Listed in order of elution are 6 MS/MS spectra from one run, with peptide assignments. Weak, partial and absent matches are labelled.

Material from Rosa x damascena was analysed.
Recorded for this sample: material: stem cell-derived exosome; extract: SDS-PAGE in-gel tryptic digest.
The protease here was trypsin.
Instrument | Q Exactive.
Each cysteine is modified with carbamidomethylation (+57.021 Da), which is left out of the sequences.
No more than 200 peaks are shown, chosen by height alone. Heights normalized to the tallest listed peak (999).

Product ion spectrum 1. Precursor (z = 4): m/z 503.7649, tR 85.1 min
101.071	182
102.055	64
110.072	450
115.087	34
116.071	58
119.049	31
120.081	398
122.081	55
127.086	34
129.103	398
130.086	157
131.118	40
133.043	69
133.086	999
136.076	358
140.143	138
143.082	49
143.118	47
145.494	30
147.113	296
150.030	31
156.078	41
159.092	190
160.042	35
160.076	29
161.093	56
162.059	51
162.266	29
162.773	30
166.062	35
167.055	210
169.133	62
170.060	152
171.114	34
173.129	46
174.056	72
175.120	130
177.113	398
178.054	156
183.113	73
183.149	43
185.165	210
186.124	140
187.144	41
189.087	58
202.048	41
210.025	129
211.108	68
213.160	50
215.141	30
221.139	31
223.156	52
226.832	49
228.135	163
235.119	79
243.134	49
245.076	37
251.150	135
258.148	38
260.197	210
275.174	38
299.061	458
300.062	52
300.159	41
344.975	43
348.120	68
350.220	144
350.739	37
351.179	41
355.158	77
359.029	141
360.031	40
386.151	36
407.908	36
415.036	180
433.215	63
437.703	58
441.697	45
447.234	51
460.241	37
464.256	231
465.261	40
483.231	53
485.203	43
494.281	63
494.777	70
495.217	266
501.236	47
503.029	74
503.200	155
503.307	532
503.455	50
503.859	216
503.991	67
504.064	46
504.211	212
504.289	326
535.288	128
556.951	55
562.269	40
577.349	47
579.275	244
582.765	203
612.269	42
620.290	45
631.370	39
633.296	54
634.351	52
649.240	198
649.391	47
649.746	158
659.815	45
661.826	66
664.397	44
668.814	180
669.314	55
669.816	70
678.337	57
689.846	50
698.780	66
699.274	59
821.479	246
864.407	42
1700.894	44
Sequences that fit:
* LNVHLVPHTHDDVGW[Dioxidation]LK 0.85
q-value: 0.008 | From protein: alpha-mannosidase (RchiOBHm_Chr2g0176481, A0A2P6S6P6)
Fragment assignments: {"110.072": "imm(H)", "129.103": "y1-H2O", "147.113": "y1", "464.256": "b4", "260.197": "y2", "159.092": "imm(W)", "668.814": "y11²⁺", "228.135": "b2", "130.086": "y1-NH3", "350.220": "int VHL", "535.288": "y4", "669.816": "y11²⁺ iso2", "211.108": "b2-NH3", "669.314": "y11²⁺ iso1", "634.351": "y5", "447.234": "b4-NH3", "689.846": "b12²⁺", "501.236": "y8²⁺", "577.349": "b5", "659.815": "y11-H2O²⁺", "620.290": "y10²⁺", "864.407": "y7", "351.179": "int NVH", "465.261": "b4 iso1", "460.241": "b12³⁺"}

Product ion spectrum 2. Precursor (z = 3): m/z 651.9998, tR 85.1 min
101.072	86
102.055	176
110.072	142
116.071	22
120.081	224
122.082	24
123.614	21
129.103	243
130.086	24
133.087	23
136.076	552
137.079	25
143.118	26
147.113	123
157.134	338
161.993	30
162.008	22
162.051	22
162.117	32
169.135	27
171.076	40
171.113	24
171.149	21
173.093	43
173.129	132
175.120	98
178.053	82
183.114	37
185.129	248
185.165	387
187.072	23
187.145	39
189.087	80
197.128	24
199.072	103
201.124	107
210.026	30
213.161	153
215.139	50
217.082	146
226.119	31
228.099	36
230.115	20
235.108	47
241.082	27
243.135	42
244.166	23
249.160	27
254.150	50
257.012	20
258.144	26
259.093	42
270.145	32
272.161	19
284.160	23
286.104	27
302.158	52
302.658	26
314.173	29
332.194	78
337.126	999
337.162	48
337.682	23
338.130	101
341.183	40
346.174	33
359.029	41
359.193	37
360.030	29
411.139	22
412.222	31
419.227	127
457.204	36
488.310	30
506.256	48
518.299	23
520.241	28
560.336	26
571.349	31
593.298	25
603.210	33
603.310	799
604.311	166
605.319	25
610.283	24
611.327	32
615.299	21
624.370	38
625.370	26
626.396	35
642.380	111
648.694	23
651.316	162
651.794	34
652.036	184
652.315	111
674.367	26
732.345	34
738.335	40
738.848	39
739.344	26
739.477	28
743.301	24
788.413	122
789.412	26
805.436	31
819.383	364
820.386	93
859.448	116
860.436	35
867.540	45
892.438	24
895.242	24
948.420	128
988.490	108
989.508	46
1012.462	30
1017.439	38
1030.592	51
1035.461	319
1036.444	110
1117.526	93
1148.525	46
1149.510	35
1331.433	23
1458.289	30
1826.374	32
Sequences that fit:
* LVASSLAYLSESEPSSGQK picked at isotope +1 0.99
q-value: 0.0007 | From protein: Alpha-mannosidase (RchiOBHm_Chr2g0176491, A0A2P6S6R7)
Fragment assignments: {"603.310": "y6", "136.076": "imm(Y)", "185.165": "a2", "819.383": "y8", "1035.461": "y10", "129.103": "y1-H2O", "102.055": "imm(E)", "604.311": "y6 iso1", "213.161": "b2", "948.420": "y9", "419.227": "y4", "147.113": "y1", "642.380": "b7", "820.386": "y8 iso1", "101.072": "imm(Q)", "332.194": "y3", "302.158": "y6²⁺", "254.150": "int SLA-H2O", "506.256": "y5", "1148.525": "y11", "1017.439": "y10-H2O", "624.370": "b7-H2O", "359.193": "int ASSL", "457.204": "int PSSGQ", "732.345": "y7", "805.436": "b8", "571.349": "b6", "302.658": "y6²⁺ iso1", "625.370": "b7-H2O iso1", "258.144": "y2-NH3", "137.079": "imm(Y) iso1", "605.319": "y6 iso2", "130.086": "y1-NH3", "272.161": "int SLA"}

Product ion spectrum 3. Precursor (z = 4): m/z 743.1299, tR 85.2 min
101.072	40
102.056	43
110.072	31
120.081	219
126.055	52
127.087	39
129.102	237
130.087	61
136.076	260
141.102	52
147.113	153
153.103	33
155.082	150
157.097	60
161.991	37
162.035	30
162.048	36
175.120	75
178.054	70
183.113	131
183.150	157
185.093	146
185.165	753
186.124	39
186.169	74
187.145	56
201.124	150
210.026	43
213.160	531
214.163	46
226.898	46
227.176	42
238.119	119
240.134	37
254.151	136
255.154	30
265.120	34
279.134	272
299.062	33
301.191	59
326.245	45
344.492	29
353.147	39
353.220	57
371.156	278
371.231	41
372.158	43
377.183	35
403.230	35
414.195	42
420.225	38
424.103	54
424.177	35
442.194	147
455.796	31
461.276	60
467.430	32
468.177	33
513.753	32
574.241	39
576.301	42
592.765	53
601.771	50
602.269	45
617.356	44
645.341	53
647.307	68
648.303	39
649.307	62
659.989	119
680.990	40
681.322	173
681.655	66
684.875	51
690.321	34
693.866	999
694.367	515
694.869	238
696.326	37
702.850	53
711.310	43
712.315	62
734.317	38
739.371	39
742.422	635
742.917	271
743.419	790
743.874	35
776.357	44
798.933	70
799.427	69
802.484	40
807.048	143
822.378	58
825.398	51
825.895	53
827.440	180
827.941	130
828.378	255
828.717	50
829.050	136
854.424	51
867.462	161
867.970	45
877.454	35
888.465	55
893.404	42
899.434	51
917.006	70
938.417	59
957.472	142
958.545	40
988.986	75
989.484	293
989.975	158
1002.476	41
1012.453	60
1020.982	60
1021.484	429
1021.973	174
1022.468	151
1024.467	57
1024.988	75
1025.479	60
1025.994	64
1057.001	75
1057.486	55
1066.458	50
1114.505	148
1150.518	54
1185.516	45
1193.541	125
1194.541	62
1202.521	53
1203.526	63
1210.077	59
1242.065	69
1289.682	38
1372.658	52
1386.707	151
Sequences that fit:
* DKEHAEVEYTIGPIPTDDGVGKEVITR picked at isotope +1 0.90
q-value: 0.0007 | From protein: Alpha-mannosidase (RchiOBHm_Chr2g0099201, A0A2P6RLT0)
Fragment assignments: {"693.866": "y13²⁺", "694.367": "y13²⁺ iso1", "136.076": "imm(Y)", "694.869": "y13²⁺ iso2", "827.440": "y16²⁺", "1386.707": "y13", "827.941": "y16²⁺ iso1", "175.120": "y1", "798.933": "y15²⁺", "1203.526": "b10 iso1", "649.307": "b11-H2O²⁺", "301.191": "y8³⁺", "938.417": "b8", "645.341": "y12²⁺", "1202.521": "b10", "592.765": "b10-H2O²⁺", "1372.658": "b12", "601.771": "b10²⁺", "602.269": "b10²⁺ iso1", "1185.516": "b10-NH3", "617.356": "y5", "102.056": "imm(E)", "802.484": "y7", "186.124": "y3-H2O²⁺", "1289.682": "y12", "110.072": "imm(H)"}

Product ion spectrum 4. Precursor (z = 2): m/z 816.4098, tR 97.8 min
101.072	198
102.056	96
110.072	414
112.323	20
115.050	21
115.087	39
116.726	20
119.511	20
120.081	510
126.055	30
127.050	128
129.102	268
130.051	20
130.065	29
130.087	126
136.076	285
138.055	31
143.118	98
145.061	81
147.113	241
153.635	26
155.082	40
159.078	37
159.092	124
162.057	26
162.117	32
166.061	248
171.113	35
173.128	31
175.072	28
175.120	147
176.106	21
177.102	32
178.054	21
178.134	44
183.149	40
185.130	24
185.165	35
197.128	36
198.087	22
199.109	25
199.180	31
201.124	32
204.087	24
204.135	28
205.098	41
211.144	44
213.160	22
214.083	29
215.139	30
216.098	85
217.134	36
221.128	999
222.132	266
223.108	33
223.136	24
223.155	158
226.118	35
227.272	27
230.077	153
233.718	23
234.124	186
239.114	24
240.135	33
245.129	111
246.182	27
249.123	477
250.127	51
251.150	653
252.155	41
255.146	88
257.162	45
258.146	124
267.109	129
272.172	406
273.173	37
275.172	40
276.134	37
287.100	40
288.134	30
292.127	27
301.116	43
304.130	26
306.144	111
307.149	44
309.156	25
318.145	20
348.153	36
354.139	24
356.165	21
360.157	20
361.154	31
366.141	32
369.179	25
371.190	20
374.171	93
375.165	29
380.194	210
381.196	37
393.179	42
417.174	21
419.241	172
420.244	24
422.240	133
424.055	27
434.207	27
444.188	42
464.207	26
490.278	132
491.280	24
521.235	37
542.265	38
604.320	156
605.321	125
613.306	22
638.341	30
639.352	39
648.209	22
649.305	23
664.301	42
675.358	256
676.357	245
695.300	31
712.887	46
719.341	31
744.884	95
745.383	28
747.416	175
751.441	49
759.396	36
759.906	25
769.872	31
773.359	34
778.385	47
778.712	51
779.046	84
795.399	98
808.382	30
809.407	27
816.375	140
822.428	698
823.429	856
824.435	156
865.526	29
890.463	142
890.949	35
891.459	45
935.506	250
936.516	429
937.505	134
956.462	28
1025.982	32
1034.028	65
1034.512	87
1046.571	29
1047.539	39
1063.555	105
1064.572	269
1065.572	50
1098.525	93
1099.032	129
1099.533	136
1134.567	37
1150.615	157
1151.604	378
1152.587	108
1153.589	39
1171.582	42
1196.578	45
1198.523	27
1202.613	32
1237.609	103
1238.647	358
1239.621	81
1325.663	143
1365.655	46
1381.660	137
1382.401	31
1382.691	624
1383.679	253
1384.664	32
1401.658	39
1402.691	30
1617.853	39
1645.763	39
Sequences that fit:
* TFGSSSQIFANAFPR picked at isotope +2 0.80
* TFGSSSQ[Deamidated]IFANAFPR picked at isotope +1 0.20
A deamidated peptide is hard to tell from a heavier isotope of the unmodified one.
From protein: Alpha-mannosidase (RchiOBHm_Chr2g0099201, A0A2P6RLT0)
Fragment assignments, taking the likeliest candidate: {"221.128": "a2", "823.429": "y7 iso1", "822.428": "y7", "120.081": "imm(F)", "249.123": "b2", "936.516": "y8 iso1", "272.172": "y2", "222.132": "a2 iso1", "675.358": "y6", "935.506": "y8", "676.357": "y6 iso1", "101.072": "imm(Q)", "419.241": "y3", "1150.615": "y10", "604.320": "y5", "824.435": "y7 iso2", "175.120": "y1", "490.278": "y4", "605.321": "y5 iso1", "306.144": "b3", "1063.555": "y9", "255.146": "y2-NH3", "250.127": "b2 iso1", "307.149": "b3 iso1", "393.179": "b4", "273.173": "y2 iso1", "695.300": "b7", "288.134": "b3-H2O", "808.382": "b8", "375.165": "b4-H2O", "292.127": "int FGS", "420.244": "y3 iso1", "491.280": "y4 iso1", "223.136": "a2 iso2"}

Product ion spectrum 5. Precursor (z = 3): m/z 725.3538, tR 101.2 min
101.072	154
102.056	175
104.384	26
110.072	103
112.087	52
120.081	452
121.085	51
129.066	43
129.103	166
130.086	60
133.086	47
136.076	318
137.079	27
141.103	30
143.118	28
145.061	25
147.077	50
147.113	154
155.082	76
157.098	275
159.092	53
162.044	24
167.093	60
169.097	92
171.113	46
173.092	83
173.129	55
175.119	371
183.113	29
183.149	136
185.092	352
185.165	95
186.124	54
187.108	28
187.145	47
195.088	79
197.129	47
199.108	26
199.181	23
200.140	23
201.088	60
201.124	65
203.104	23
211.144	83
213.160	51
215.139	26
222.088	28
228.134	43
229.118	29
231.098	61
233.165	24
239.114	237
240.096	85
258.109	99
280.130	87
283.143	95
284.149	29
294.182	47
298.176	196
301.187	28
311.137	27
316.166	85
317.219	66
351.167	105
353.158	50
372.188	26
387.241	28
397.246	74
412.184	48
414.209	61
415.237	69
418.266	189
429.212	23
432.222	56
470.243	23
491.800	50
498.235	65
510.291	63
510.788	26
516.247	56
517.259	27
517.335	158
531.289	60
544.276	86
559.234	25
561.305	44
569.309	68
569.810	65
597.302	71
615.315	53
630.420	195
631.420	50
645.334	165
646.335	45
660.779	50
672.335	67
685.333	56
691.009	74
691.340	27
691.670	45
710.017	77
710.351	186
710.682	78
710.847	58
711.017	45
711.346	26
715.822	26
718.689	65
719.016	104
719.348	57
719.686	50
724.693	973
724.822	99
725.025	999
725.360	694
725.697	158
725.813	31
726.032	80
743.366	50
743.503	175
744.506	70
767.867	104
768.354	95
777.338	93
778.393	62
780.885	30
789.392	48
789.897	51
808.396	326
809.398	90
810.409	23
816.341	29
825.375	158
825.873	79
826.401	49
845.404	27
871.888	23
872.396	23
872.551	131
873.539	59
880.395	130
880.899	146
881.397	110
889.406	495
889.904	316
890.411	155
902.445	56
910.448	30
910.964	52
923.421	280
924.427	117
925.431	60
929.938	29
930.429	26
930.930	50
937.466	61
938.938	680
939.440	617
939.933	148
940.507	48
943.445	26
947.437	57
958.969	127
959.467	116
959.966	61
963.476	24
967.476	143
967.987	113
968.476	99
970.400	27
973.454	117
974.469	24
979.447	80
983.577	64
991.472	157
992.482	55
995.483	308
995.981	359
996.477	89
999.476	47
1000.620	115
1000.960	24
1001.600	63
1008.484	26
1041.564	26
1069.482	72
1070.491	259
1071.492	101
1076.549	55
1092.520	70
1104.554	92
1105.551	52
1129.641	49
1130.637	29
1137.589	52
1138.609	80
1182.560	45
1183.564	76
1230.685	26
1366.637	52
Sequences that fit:
* SPIVQDDITLFDYNVQER + a sodium ion in place of a proton (+21.982 Da) (site open) 0.90
From protein: alpha-mannosidase (RchiOBHm_Chr2g0176481, A0A2P6S6P6)
Fragment assignments: {"938.938": "y15²⁺", "939.440": "y15²⁺ iso1", "889.406": "y14²⁺", "120.081": "imm(F)", "175.119": "y1", "995.981": "y16²⁺ iso1", "185.092": "b2", "808.396": "y6", "136.076": "imm(Y)", "889.904": "y14²⁺ iso1", "995.483": "y16²⁺", "923.421": "y7", "157.098": "a2", "1070.491": "y8", "298.176": "b3", "102.056": "imm(E)", "645.334": "y5", "825.375": "y13²⁺", "991.472": "b9", "890.411": "y14²⁺ iso2", "101.072": "imm(Q)", "939.933": "y15²⁺ iso2", "880.899": "y14-H2O²⁺ iso1", "183.149": "int PI-CO", "880.395": "y14-H2O²⁺", "924.427": "y7 iso1", "973.454": "b9-H2O", "881.397": "y14-H2O²⁺ iso2", "767.867": "y12²⁺", "1071.492": "y8 iso1", "258.109": "int QE", "185.165": "int IV-CO", "777.338": "b7", "1104.554": "b10", "809.398": "y6 iso1", "996.477": "y16²⁺ iso2", "240.096": "int QE-H2O", "211.144": "int PI", "825.873": "y13²⁺ iso1", "1183.564": "y9", "397.246": "b4", "414.209": "y3-H2O", "531.289": "y4", "925.431": "y7 iso2", "432.222": "y3", "992.482": "b9 iso1", "1105.551": "b10 iso1", "112.087": "imm(R-NH3)", "121.085": "imm(F) iso1", "213.160": "int IV", "187.145": "int IT-CO", "197.129": "int IT-H2O", "646.335": "y5 iso1", "228.134": "int VQ", "929.938": "y15-H2O²⁺", "137.079": "imm(Y) iso1", "215.139": "int IT", "963.476": "a9", "200.140": "int VQ-CO"}

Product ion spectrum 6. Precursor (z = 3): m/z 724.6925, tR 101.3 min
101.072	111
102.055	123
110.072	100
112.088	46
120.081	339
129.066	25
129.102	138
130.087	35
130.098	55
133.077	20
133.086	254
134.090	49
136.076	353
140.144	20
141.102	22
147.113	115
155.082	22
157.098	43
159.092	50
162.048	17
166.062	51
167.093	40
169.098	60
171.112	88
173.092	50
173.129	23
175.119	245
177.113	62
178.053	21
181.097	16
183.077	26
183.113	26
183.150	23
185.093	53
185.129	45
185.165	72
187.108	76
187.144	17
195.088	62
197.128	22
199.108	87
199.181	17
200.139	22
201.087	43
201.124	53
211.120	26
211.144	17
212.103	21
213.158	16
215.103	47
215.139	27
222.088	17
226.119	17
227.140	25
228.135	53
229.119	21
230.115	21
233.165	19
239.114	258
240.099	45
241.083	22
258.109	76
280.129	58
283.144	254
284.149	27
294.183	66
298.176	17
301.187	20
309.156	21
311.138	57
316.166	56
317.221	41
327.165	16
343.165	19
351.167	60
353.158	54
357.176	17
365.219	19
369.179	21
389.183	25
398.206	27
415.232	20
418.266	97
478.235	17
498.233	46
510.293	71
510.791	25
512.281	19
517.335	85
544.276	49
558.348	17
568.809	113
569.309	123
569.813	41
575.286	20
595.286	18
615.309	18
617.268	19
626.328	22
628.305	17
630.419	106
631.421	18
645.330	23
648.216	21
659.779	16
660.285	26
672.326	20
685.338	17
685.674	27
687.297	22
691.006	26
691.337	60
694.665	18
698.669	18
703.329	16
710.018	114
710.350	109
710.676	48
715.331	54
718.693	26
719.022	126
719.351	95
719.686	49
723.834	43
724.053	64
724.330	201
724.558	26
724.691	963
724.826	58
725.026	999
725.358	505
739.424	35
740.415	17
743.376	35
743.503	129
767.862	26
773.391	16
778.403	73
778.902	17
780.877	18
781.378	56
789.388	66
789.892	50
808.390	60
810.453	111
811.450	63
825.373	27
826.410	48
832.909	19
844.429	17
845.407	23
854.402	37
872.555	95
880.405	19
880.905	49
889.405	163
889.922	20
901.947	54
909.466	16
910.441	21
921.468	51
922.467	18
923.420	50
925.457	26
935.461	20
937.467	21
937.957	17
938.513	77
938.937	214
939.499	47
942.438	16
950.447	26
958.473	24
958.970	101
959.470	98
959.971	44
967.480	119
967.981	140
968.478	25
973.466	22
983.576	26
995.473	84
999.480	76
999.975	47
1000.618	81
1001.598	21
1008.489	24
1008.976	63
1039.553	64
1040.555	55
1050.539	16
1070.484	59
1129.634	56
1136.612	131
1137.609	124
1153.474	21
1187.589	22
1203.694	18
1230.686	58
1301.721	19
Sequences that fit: no reliable match